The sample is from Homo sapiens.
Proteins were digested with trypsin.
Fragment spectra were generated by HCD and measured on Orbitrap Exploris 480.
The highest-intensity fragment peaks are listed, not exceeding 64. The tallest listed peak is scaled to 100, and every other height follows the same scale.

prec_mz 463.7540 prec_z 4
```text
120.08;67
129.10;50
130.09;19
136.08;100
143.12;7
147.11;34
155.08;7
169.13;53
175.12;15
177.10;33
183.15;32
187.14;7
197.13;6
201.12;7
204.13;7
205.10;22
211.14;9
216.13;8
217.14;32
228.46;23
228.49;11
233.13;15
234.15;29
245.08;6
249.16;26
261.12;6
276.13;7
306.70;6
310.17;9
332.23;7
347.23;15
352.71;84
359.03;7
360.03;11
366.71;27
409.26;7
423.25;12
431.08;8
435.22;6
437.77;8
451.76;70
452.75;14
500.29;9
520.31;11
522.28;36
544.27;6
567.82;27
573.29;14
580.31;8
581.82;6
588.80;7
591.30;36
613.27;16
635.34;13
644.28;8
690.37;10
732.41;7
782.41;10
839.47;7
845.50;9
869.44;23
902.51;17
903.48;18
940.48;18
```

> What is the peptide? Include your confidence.
VREHPLLGPYVEDLSK
Match confidence: 99%
Close rivals: nothing close

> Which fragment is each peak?
136.08 Imm-Y | 451.76 b8 2+ | 120.08 b2-NH3 2+ | 129.10 y1-H2O | 522.28 b4 | 591.30 y5 | 147.11 y1 | 183.15 int(PL-CO) | 234.15 y2 | 366.71 b6 2+ | 130.09 y1-NH3 | 902.51 b8 | 347.23 y3 | 233.13 int(PY-CO) | 573.29 y5-H2O | 423.25 b7 2+ | 690.37 y6 | 310.17 b5 2+ | 211.14 int(PL) | 500.29 b9 2+ | 845.50 b7 | 216.13 y2-H2O | 155.08 int(GP) | 732.41 b6 | 201.12 int(LS) | 581.82 b10 2+ | 245.08 int(ED) | 261.12 int(PY)
Likely interfering peptide: LMGFASFDSTKGK, charge 3, m/z 463.57; its peaks: 204.13 y2 | 332.23 y3 | 520.31 y5 | 635.34 y6 | 782.41 y7 | 869.44 y8